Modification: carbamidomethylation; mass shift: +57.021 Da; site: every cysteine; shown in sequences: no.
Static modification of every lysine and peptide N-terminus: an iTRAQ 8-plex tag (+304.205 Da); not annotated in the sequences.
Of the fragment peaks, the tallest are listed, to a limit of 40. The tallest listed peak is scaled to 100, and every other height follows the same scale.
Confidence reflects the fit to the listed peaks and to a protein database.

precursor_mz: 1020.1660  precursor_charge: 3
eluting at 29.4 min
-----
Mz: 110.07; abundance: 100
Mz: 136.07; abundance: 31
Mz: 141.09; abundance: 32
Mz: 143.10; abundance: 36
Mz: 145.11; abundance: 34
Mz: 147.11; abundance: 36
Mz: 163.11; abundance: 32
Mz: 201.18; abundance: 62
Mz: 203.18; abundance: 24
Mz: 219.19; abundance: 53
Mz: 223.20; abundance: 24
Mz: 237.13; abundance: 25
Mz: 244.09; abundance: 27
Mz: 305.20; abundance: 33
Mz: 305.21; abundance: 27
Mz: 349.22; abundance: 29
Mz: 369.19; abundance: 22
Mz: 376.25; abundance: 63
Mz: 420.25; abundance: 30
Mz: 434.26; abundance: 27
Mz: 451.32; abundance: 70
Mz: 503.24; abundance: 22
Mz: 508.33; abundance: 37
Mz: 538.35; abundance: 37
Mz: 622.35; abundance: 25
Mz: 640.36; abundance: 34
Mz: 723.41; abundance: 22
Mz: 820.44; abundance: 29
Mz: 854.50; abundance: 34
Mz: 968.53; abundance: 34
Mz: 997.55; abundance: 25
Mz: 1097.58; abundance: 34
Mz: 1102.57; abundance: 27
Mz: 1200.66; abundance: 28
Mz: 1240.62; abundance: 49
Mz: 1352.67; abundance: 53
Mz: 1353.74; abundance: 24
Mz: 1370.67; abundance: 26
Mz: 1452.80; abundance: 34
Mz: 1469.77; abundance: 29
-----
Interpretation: ATYTLNEDGTVHVLNETWSDGK
Confidence in the match: 0.90
PTMs: only the fixed ones | Formula: C120[13C]14H208N34[15N]2O45 | Matched intensity: 49% | Backbone bonds with an ion: 10 of 21 | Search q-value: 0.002 | Source protein: Lipocalin/cytosolic fatty-acid binding domain-containing protein (Ahy_A01g001344, A0A445EMX2) | Protein positions: 41-62 | Taxon: Arachis hypogaea | Stretches of unproven order: T2-Y3, T4-L5, D8-T10, H12-L14, N15-D20
Peaks accounted for:
110.07: H immonium
136.07: Y immonium
237.13: int VH
244.09: int NE
305.21: intact tag
376.25: b1
451.32: y1
508.33: y2
622.35: b3-H2O
640.36: b3
854.50: b5
968.53: b6
1097.58: b7
1240.62: y8
1352.67: b10-H2O
1370.67: b10
1469.77: b11

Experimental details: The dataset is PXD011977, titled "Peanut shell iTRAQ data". The analysed material came from Arachis hypogaea. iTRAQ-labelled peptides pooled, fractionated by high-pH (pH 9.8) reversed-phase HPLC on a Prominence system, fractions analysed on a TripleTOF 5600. Conditions of this sample: run type: fraction series; material: shell; extract: high-pH reversed-phase peptide fraction; itraq channels: mixed treatment conditions. The proteins had been digested by trypsin. The spectra were recorded on TripleTOF 5600.